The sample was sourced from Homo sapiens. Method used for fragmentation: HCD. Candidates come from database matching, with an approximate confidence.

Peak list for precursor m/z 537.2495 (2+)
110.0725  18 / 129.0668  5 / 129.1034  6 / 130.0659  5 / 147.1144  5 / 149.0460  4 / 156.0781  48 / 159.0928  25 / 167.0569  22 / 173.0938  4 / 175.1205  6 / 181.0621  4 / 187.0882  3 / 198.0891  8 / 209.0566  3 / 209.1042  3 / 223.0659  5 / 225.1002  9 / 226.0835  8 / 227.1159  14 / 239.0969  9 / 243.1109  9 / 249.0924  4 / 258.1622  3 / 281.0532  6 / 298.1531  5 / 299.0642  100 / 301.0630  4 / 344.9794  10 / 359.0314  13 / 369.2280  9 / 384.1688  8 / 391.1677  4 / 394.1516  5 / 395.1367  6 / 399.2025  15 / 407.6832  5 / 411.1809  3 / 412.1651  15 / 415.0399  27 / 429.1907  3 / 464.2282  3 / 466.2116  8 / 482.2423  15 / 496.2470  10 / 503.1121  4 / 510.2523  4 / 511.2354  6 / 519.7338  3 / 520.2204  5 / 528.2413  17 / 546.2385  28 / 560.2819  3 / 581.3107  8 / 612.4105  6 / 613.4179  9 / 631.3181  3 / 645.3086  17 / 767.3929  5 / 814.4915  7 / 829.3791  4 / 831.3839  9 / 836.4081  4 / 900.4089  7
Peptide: QNWVM[Oxidation]TAAH
Probability: 99%
Modifications: oxidation on M5; Monoisotopic mass: 1072.4760 Da; Share of listed intensity explained: 47%; Source protein: Chymotrypsin-like elastase family member 1 (CELA1, Q9UNI1); Taxon: Homo sapiens; Neutral mass: 1072.484 Da; Order not shown by the fragments: Q1-N2
Annotated peaks:
mz,ion
156.0781,y1
227.1159,y2
298.1531,y3
399.2025,y4
546.2385,y5
645.3086,y6
831.3839,y7
243.1109,b2
429.1907,b3
209.1042,y2-18
482.2423,y5-64
581.3107,y6-64
767.3929,y7-64
225.1002,b2-18
226.0835,b2-17
411.1809,b3-18
412.1651,b3-17
510.2523,b4-18
511.2354,b4-17
829.3791,b7-18
900.4089,b8-18
528.2413,prec-18^2
173.0938,TA internal
249.0924,M[Oxidation]T internal
391.1677,M[Oxidation]TAA internal
110.0725,immonium H
159.0928,immonium W